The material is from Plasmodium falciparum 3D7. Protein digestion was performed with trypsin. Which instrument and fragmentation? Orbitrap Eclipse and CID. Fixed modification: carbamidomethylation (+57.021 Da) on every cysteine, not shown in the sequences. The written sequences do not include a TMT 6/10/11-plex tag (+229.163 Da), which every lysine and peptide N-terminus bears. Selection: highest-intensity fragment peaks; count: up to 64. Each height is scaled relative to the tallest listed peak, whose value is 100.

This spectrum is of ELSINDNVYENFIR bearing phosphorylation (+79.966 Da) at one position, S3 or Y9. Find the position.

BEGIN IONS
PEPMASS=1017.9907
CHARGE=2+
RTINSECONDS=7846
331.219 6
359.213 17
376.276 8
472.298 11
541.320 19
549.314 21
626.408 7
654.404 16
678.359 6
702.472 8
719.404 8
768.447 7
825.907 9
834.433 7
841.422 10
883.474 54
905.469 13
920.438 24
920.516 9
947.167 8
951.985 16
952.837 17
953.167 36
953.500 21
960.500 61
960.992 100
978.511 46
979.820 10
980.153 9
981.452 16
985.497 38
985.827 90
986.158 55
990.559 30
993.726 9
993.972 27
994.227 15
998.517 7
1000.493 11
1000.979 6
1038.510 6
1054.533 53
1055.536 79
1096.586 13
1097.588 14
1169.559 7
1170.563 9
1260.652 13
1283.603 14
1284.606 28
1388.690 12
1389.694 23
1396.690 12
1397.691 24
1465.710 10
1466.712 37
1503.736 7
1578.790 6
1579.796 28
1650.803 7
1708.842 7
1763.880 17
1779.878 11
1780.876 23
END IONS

Ion(s) b(6) at 981.452, y(8) at 1054.533 and y(10) at 1283.603: match for S3, no match for Y9. ELS(+79.97)INDNVYENFIR, with S3 as the site.

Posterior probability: 99%
Explained peaks: a(1) at 331.219 | b(1) at 359.213 | b(2) at 472.298 | b(3)-H3PO4 at 541.320 | y(4) at 549.314 | b(4)-H3PO4 at 654.404 | y(5) at 678.359 | b(5)-H3PO4 at 768.447 | y(6) at 841.422 | b(6)-H3PO4 at 883.474 | b(6) at 981.452 | y(8) at 1054.533 | b(8)-H3PO4 at 1096.586 | b(8)-H3PO4 isotope at 1097.588 | y(9) at 1169.559 | y(9) isotope at 1170.563 | y(10) at 1283.603 | b(10)-H3PO4 at 1388.690 | y(11) at 1396.690 | y(12)-H3PO4 at 1465.710 | y(13)-H3PO4 at 1578.790